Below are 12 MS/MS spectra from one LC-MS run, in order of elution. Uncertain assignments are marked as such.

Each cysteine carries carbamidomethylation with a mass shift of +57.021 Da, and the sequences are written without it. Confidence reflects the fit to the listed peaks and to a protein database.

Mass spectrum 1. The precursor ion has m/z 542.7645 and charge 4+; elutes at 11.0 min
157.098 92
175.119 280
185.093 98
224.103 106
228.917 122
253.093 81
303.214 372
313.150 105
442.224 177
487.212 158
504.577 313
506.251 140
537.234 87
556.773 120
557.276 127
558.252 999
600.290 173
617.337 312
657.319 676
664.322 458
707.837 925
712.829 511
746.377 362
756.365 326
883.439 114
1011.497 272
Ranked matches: unassigned

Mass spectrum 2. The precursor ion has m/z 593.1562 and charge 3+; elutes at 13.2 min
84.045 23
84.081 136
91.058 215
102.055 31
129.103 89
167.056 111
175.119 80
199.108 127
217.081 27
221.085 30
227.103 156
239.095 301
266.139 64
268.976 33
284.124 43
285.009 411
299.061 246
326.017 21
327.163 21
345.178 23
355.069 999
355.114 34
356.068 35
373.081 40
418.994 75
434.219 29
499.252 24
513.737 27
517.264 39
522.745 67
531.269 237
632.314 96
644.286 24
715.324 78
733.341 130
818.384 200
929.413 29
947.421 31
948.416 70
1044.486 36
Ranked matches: no confident match
A peptide near this m/z would explain some peaks: TDKTDTAPEGETPMQR, 3+, precursor 592.94. Ions: 175.12 -> y1, 217.08 -> b2, 345.18 -> b3, 434.22 -> y3, 531.27 -> y4, 632.31 -> y5, 733.34 -> b7, 818.38 -> y7, 947.42 -> y8

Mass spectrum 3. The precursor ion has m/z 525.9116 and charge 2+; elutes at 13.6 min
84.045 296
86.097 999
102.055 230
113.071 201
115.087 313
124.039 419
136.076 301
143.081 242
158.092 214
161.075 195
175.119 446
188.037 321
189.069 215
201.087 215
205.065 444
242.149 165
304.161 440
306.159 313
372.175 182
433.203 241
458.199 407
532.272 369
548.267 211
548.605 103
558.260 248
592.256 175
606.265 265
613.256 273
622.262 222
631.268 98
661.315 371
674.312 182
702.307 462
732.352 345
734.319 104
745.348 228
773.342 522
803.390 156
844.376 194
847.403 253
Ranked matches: none found

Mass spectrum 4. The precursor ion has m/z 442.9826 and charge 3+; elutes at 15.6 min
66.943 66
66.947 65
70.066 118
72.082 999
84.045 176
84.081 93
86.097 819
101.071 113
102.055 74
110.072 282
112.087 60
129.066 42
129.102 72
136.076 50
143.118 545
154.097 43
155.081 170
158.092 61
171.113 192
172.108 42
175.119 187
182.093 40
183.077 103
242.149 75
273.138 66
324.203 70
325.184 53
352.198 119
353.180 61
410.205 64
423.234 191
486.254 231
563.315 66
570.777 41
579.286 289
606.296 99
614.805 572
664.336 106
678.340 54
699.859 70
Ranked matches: no peptide assigned

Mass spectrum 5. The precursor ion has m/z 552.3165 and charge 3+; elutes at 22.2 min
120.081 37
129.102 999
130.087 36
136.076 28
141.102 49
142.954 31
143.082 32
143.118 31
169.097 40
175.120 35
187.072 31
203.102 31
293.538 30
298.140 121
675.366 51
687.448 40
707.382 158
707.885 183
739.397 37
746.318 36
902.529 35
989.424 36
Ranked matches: no reliable match

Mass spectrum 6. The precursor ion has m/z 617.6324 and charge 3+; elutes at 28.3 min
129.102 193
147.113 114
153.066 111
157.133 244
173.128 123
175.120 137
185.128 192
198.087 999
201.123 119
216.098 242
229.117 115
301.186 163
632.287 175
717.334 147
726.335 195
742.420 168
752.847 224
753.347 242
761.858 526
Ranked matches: unknown

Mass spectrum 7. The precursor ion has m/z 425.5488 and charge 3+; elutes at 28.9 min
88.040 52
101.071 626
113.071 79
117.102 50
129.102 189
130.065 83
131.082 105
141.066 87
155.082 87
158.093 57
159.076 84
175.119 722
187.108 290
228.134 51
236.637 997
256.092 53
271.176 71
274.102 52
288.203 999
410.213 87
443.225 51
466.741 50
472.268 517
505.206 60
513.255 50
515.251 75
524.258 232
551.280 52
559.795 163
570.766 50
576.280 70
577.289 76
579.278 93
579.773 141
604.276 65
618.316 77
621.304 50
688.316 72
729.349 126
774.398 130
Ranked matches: no peptide assigned

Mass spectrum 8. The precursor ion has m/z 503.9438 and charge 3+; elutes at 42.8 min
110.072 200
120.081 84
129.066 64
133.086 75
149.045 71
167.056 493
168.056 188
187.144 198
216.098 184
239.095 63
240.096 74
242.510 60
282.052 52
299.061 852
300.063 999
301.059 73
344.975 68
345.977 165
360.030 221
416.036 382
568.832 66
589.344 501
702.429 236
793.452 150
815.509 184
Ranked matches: unassigned

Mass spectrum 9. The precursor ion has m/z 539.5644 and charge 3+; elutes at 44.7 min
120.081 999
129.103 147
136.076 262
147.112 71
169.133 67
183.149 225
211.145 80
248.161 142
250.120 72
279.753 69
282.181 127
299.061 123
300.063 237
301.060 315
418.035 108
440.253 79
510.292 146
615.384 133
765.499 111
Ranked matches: no confident match

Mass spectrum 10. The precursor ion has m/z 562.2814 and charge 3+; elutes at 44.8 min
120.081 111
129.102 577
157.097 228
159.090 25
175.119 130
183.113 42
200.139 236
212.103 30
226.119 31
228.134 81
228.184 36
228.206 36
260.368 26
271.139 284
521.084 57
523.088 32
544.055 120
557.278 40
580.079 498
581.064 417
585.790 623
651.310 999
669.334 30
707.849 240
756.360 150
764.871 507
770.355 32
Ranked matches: no confident match

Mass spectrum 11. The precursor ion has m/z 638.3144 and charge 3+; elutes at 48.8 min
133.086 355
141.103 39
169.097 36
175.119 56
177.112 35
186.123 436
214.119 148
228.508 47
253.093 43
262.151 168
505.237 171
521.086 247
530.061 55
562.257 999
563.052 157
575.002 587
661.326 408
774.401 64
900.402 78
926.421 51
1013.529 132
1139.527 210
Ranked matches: unassigned

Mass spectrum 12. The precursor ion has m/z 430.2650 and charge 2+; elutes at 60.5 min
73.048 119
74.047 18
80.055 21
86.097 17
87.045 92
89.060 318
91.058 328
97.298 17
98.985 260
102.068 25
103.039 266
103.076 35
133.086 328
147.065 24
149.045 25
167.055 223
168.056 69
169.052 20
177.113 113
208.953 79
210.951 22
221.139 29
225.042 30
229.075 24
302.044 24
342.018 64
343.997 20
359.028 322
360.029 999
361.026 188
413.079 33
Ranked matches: unidentified

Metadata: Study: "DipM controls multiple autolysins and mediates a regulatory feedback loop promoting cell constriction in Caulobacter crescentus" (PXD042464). Sample origin: Caulobacter vibrioides. The study maps protein interaction partners of the cell-division regulator DipM and its autolysin targets in Caulobacter crescentus by crosslinking co-immunoprecipitation and mass spectrometry. These runs belong to the SdpA-FLAG bait experiment, in which the FLAG-tagged lytic transglycosylase SdpA is compared with an untagged SdpA control strain. Sample details: strain: NA1000 derivative; material: cells; extract: anti-FLAG co-immunoprecipitation after formaldehyde crosslinking. Digestion: trypsin. How were the spectra acquired? On Q Exactive Plus, using HCD.